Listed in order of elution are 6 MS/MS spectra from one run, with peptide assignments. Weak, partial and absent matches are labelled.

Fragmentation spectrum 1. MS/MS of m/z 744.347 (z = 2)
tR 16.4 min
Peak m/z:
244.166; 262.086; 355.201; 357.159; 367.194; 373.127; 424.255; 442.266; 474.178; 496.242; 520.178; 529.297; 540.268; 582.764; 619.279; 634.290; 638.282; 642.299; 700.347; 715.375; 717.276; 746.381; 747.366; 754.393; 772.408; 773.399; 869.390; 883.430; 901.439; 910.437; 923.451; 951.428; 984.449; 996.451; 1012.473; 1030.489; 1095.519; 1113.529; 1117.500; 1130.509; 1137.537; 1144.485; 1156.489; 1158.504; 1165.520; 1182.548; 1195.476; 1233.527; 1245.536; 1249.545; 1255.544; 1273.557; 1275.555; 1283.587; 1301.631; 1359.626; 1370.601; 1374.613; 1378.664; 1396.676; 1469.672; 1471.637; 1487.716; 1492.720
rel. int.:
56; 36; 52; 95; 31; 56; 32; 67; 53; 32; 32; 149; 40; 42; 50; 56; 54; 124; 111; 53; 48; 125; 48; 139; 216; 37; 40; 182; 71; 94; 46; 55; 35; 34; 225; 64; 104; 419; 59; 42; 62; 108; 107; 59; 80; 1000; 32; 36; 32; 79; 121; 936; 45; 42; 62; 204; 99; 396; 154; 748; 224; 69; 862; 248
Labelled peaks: 244.166 y2 | 442.266 y4 | 529.297 y5 | 715.375 y6 | 772.408 y7 | 901.439 y8 | 1030.489 y9 | 1113.529 y10 | 1273.557 y11 | 1374.613 y12 | 424.255 y4-H2O | 754.393 y7-H2O | 883.430 y8-H2O | 1012.473 y9-H2O | 1095.519 y10-H2O | 1255.544 y11-H2O | 357.159 b3-H2O
Ranked matches:
#1 ITC[Carbamidomethyl]T[Dehydrated]EEGWSPTPK (0.75)
#2 ITC[Carbamidomethyl]TE[Dehydrated]EGWSPTPK (0.10)
The doubt is over which residue is modified.

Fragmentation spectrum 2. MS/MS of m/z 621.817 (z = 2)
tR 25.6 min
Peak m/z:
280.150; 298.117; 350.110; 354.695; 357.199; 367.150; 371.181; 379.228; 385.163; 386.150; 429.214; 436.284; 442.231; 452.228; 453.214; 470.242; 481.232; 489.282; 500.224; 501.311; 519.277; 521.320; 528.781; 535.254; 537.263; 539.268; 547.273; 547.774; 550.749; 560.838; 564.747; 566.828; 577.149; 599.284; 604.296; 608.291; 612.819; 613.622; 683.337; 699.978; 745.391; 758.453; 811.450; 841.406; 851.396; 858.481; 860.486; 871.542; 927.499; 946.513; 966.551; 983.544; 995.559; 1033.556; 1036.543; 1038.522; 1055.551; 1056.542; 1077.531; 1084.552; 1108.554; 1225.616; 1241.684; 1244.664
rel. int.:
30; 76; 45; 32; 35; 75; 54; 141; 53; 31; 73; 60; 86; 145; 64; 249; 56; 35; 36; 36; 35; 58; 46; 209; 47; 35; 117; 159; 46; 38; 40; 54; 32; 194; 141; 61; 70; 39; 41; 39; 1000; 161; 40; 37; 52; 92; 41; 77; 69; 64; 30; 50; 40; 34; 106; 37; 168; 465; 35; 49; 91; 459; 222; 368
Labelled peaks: 535.254 y4 | 745.391 y6 | 858.481 y7 | 1056.542 y9 | 528.781 y9^2+ | 298.117 b2 | 927.499 y8-H2O | 1038.522 y9-H2O | 612.819 precursor-H2O^2+ | 470.242 int PLC[Carbamidomethyl]V | 599.284 int PLC[Carbamidomethyl]VE
Ranked matches:
#1 WQ[Ammonia-loss]SIPLC[Carbamidomethyl]VEK (0.25)

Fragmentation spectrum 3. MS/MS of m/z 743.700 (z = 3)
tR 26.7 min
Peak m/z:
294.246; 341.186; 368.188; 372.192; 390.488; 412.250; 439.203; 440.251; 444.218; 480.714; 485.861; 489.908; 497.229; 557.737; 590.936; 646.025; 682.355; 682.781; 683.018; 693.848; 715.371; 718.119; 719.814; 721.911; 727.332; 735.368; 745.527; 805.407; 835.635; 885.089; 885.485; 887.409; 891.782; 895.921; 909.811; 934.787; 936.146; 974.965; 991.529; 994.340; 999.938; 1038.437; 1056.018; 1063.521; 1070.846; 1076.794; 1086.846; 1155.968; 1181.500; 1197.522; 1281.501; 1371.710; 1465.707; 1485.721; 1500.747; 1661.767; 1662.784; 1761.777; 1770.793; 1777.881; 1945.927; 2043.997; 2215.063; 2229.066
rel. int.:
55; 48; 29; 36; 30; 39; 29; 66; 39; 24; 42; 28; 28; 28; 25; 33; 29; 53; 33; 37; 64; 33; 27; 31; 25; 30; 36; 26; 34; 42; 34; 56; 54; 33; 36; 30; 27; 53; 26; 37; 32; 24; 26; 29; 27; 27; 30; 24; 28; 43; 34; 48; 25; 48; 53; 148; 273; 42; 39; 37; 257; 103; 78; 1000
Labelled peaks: 1038.437 y9 | 1661.767 y14 | 1945.927 y17 | 341.186 b4 | 440.251 b5 | 715.371 b13^2+ | 895.921 b16-NH3^2+ | 2229.066 precursor | 1662.784 y14 isotope
Ranked matches:
#1 SPVGVQPILNE[Carbamidomethyl]HTFC[Carbamidomethyl]AGMSK (0.25)
#2 SPVGVQPILNEH[Carbamidomethyl]TFC[Carbamidomethyl]AGMSK (0.10)
The doubt is over which residue is modified.

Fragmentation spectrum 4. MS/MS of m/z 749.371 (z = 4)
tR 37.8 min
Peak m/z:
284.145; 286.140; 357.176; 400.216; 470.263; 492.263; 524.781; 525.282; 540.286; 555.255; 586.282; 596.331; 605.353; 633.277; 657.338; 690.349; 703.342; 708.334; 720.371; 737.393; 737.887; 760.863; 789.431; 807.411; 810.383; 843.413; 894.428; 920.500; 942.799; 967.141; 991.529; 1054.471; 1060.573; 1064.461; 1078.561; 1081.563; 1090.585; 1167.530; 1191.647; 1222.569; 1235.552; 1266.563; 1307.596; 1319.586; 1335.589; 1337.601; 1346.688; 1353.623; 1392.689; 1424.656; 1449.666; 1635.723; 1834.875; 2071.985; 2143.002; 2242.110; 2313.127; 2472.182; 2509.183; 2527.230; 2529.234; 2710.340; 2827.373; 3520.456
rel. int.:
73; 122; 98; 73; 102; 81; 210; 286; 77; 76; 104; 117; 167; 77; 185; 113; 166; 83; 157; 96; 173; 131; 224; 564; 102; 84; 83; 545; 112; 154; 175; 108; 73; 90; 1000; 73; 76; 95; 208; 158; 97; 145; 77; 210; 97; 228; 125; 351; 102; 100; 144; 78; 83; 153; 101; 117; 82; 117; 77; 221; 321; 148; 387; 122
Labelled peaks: 492.263 y4 | 605.353 y5 | 720.371 y6 | 807.411 y7 | 920.500 y8 | 991.529 y9 | 1078.561 y10 | 1191.647 y11 | 596.331 y11^2+ | 737.393 y14^2+ | 286.140 b3 | 357.176 b4 | 470.263 b5 | 703.342 y6-NH3
Ranked matches:
#1 VADALT[Dehydrated]NAVAHVDDM[Oxidation]PNALSALSDLHAHK (0.10)
#2 VADALTNAVAHVD[Dehydrated]DM[Oxidation]PNALSALSDLHAHK (0.10)
#3 VADALTNAVAHVDD[Dehydrated]M[Oxidation]PNALSALSDLHAHK (0.10)
#4 VADALT[Dehydrated]NAVAH[Oxidation]VDDMPNALSALSDLHAHK (0.05)
The doubt is over which residue is modified.

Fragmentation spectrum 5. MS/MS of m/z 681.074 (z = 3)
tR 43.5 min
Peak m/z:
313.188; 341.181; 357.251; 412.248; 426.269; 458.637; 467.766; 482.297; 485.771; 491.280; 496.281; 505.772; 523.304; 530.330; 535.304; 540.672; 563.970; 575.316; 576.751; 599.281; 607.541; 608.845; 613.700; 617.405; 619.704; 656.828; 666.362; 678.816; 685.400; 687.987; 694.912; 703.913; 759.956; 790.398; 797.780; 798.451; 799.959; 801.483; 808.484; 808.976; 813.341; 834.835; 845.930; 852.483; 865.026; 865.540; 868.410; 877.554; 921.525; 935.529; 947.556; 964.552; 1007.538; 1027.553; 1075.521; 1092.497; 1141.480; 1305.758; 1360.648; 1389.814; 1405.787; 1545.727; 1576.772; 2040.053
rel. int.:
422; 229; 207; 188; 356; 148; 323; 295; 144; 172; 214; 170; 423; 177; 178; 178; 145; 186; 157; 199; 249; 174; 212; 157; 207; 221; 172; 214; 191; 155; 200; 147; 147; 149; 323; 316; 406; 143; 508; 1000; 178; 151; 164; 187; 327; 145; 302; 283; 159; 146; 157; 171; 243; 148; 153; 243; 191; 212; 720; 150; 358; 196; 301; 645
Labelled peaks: no ion series assigned
Ranked matches: unknown

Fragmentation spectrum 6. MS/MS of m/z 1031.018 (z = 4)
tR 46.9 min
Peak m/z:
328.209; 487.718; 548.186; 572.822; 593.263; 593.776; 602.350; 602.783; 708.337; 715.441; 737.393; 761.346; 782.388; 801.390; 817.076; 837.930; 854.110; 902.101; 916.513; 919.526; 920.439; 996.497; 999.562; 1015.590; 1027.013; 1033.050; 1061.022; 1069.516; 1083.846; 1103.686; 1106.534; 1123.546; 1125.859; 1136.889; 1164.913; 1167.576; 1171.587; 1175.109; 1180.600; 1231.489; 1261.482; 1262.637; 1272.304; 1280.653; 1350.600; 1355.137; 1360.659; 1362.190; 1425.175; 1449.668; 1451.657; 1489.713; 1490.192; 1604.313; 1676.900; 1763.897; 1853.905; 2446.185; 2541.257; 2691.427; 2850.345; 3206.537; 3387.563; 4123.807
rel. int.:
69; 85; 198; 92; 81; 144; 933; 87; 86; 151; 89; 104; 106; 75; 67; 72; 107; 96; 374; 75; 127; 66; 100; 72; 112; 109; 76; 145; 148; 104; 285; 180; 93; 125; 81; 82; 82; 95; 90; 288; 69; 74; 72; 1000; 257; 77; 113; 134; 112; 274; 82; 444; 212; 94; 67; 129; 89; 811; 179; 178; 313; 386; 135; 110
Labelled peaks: 602.350 y6 | 715.441 y7 | 916.513 y9 | 1015.590 y10 | 837.930 y15^2+ | 1123.546 y20^2+ | 2446.185 y22 | 1350.600 b12 | 1449.668 b13 | 1280.653 b23^2+ | 854.110 b23^3+ | 1360.659 b24^2+ | 1425.175 b25^2+ | 1489.713 b26^2+ | 1171.587 y21-NH3^2+ | 2541.257 y23-H2O | 593.263 b11-H2O^2+
Ranked matches:
#1 N[Deamidated]NNEKDMALTAFVLISLQEAKDIC[Carbamidomethyl]EEQVNSLPGSITK (0.45)
#2 NN[Deamidated]NEKDMALTAFVLISLQEAKDIC[Carbamidomethyl]EEQVNSLPGSITK (0.25)
#3 NNN[Deamidated]EKDMALTAFVLISLQEAKDIC[Carbamidomethyl]EEQVNSLPGSITK (0.20)
The doubt is over which residue is modified.

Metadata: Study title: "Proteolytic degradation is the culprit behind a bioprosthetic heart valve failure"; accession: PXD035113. Sample from Homo sapiens. The digest was prepared with trypsin. Note that the instrument was maXis.